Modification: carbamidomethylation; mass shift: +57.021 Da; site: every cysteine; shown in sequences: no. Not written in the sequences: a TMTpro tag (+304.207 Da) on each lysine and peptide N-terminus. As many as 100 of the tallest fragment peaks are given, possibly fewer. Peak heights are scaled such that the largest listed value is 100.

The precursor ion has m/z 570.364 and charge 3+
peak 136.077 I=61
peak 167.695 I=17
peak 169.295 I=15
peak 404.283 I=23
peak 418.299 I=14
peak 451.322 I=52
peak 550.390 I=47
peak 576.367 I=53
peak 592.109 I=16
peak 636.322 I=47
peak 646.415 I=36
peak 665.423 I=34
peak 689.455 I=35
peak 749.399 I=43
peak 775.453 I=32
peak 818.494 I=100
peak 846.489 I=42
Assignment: VTALELLDVK [confident]
Elemental formula: C66[13C]14H139N13[15N]4O22
Calculated mass: 1708.0632 Da
Share of listed intensity explained: 52%
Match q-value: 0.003
From protein: Protein unc-80 homolog (Unc80, Q8BLN6)
Taxon: Mus musculus
Observed mass: 1708.070 Da
Stretches of unproven order: T2-A3
What each peak is: b5 = 818.494 | b3 = 576.367 | y1 = 451.322 | y2 = 550.390 | b4 = 689.455 | y3 = 665.423 | b1 = 404.283

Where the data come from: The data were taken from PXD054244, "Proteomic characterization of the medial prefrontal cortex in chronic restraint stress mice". Sample source (organism): Mus musculus. Digestion enzyme: trypsin. MS used: Orbitrap Fusion Lumos.